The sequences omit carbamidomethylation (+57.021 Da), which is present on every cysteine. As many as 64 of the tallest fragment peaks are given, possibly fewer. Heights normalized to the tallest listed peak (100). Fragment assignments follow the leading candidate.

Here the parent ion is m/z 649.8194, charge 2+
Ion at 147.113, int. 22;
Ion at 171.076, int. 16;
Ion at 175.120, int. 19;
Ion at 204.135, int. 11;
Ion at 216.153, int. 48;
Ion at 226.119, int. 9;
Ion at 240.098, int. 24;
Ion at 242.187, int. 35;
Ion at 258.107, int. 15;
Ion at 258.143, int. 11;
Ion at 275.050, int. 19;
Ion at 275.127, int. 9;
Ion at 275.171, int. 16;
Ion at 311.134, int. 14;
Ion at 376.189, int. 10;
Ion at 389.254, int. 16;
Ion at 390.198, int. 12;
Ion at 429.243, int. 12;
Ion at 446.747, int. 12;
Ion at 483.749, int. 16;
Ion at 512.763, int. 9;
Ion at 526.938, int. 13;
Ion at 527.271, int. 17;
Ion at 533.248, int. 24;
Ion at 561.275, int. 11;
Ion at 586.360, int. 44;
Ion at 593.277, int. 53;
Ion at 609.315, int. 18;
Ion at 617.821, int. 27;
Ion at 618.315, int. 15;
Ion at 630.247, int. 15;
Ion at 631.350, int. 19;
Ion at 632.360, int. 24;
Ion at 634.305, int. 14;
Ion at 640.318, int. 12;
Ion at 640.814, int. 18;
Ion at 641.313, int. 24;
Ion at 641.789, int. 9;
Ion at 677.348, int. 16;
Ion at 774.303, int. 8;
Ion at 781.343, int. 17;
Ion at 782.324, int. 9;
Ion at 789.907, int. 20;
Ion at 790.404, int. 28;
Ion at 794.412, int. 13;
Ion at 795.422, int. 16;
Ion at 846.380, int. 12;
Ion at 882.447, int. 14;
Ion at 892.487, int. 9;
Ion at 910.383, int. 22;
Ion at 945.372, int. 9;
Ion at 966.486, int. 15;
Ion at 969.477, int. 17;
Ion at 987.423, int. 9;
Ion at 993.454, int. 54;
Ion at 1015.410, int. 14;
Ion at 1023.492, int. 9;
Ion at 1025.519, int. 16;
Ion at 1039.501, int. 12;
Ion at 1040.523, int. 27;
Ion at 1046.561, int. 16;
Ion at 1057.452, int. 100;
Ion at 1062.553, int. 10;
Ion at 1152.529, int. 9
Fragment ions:
  147.113 y1
  634.305 y5
  781.343 y6
  910.383 y7
  1057.452 y8
  593.277 y9++
  242.187 b2
  389.254 b3
  1023.492 b8
  1152.529 b9
  258.143 y2-H2O
  846.380 y7-CH4SO
  993.454 y8-CH4SO
  561.275 y9-CH4SO++
  617.821 p-CH4SO++
  640.814 p-H2O++
  641.313 p-H2O++ M+1
Interpretation: LKFEM(+15.99)TEQEK
Reliability: very strong, 99%
Runners-up: none
Formula: C56H91N13O20S | Mass error: +1.4 ppm | Intensity explained: 37% | Bonds covered: 7 of 9 | Measured neutral mass: 1297.624 Da

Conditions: The biological material was derived from Bos taurus. The sample: material: testes parenchyma. Proteolysis was carried out with trypsin. Run on Q Exactive, fragmented with HCD.